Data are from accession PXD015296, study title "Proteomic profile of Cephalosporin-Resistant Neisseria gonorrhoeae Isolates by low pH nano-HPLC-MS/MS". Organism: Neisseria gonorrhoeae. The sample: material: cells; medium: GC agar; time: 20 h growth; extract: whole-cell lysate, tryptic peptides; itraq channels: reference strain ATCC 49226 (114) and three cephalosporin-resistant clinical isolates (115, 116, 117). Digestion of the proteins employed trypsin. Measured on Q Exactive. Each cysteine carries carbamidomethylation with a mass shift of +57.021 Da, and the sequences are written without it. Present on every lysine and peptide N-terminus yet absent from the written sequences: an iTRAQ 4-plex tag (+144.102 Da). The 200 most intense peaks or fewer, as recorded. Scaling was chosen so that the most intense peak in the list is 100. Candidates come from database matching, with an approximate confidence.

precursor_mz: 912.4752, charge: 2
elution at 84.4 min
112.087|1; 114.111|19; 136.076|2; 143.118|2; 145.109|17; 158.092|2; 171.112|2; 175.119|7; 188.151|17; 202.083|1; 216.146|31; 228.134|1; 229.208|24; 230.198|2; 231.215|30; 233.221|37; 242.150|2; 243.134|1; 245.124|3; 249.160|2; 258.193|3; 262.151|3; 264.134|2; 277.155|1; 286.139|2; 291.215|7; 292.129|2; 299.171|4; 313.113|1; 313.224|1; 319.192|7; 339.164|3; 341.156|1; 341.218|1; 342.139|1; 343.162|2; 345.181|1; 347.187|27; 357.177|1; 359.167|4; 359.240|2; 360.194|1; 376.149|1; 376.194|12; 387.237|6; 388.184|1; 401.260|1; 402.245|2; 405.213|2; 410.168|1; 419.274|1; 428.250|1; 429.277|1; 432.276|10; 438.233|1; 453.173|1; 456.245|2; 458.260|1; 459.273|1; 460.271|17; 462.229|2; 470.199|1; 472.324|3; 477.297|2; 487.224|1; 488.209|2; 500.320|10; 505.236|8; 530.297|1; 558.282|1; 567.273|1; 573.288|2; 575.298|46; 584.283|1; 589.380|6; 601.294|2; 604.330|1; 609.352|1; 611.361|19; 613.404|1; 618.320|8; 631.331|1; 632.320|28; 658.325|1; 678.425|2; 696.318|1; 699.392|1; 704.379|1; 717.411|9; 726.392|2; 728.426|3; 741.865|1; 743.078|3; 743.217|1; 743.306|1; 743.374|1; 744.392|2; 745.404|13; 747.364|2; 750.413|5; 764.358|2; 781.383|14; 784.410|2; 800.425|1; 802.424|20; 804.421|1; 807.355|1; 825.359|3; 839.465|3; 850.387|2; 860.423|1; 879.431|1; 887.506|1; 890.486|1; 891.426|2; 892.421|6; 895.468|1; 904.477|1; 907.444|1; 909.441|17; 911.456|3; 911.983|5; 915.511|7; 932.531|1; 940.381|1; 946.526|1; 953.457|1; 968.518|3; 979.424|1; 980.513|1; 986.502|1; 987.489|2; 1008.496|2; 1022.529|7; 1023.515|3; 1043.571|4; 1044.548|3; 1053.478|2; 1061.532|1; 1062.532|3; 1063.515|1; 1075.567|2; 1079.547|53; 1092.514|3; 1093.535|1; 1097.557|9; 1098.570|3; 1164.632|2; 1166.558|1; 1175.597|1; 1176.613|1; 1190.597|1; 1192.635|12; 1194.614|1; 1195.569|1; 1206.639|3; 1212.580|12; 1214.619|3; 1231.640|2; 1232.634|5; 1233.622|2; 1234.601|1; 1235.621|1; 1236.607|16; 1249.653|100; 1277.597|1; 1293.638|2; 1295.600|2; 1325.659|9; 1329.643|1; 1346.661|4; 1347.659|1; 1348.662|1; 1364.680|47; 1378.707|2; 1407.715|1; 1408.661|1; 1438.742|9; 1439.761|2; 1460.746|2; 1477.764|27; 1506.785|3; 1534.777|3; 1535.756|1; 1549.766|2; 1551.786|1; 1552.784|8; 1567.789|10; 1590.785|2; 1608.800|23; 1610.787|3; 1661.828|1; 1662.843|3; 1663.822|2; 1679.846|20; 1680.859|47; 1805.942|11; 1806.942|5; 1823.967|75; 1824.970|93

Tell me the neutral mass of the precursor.
Taking the proton mass 1.00728 off the m/z and then multiplying by 2 gives 1822.936 Da.

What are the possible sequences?
- AMLDGLGIQYIENSR	0.99

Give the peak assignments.
imm R-NH3 112.09
tag reporter 114.11
imm Y 136.08
int GL-CO 143.12
tag ion 145.11
y1-NH3 158.09
int GL 171.11
y1 175.12
a1 188.15
int NS 202.08
b1 216.15
int GLG 228.13
int IQ 242.15
int IE 243.13
y2-NH3 245.12
int YI-CO 249.16
y2 262.15
int QY-CO 264.13
int YI 277.16
int LDG 286.14
int QY 292.13
int GIQ 299.17
a2 319.19
int IEN-H2O 339.16
int GLGI 341.22
int DGLG 343.16
b2 347.19
int IEN 357.18
y3-NH3 359.17
y3 376.19
int IQY 405.21
a3 432.28
b3 460.27
y4-H2O 487.22
y4-NH3 488.21
y4 505.24
b4 575.30
y5-NH3 601.29
y5 618.32
b5 632.32
a6 717.41
b6 745.40
y6-NH3 764.36
y6 781.38
b7-H2O 784.41
b7 802.42
y7-H2O 891.43
y7-NH3 892.42
y7 909.44
b8 915.51
y8 1022.53
b9 1043.57
y9-H2O 1061.53
y9 1079.55
y10-NH3 1175.60
y10 1192.64
b10 1206.64
y11-H2O 1231.64
y11-NH3 1232.63
y11 1249.65
y12-H2O 1346.66
y12-H2O iso1 1347.66
y12-H2O iso2 1348.66
y12 1364.68
y13-NH3 1460.75
y13 1477.76
y14-H2O 1590.79
y14 1608.80

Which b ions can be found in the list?
b1, b2, b3, b4, b5, b6, b7, b8, b9 and b10.

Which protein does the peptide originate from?
Histidine--tRNA ligase (hisS, Q5F9G8), residues 250 to 264.